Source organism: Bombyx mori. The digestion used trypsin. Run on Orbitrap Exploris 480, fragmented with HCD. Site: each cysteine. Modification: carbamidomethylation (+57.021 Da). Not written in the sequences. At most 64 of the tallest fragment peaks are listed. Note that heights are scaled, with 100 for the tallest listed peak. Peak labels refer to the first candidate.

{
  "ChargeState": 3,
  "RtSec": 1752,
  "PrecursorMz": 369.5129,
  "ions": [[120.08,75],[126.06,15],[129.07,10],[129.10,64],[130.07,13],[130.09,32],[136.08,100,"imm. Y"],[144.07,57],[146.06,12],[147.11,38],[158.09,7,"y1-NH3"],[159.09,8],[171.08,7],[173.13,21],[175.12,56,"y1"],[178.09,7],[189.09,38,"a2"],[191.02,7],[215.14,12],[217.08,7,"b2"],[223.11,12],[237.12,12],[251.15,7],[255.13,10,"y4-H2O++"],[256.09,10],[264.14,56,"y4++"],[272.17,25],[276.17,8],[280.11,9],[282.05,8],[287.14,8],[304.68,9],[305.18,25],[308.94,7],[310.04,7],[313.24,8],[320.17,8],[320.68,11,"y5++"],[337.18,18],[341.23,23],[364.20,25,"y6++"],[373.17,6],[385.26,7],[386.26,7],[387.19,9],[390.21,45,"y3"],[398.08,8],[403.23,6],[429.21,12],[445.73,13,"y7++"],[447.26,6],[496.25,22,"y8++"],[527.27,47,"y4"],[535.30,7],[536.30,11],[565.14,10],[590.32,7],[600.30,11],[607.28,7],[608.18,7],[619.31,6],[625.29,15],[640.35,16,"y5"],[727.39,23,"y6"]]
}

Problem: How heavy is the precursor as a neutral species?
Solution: The value is 1105.517 Da, the product of (m/z − 1.00728) and 3.

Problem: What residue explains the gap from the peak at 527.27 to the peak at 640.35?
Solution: The gap amounts to 113.08; the matching residue is leucine or isoleucine (L/I) at residue mass 113.08.

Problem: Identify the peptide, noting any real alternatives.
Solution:
#1 DTYSLHSQR - 99%

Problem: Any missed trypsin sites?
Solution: Zero missed sites.